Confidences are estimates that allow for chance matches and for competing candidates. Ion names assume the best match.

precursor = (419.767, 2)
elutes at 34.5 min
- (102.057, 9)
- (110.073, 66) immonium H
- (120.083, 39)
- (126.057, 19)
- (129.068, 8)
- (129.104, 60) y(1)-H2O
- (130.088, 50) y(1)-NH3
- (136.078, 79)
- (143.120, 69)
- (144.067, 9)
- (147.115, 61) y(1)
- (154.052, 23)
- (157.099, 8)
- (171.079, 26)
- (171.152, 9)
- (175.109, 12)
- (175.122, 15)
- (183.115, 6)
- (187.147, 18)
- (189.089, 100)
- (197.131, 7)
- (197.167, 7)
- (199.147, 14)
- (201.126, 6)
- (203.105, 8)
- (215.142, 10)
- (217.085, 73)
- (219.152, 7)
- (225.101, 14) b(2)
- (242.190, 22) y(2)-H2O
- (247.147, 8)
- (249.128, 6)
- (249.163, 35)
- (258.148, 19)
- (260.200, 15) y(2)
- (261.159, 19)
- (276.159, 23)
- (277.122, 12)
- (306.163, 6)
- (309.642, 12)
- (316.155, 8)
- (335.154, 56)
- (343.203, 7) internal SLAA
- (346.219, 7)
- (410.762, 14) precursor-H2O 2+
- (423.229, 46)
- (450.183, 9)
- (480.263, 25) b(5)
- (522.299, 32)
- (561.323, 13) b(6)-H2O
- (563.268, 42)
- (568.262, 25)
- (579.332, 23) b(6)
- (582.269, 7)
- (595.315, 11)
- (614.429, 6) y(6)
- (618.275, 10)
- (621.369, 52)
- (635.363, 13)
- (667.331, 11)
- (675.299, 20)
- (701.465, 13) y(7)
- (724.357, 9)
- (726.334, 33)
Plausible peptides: {"HSLAAVLK": "firm"}
Modifications: none
Share of listed intensity explained: 26%
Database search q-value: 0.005
From protein: Enolase (eno, A0A2R7ZY60)
Precursor neutral mass: 837.519 Da
Peptide ends: one end was not made by the enzyme
Order not fixed by the main ion series: L3-A5

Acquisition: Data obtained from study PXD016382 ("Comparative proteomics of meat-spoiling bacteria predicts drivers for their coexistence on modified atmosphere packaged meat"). Digestion enzyme: trypsin. The instrument was Q Exactive HF-X, and the fragmentation method was HCD.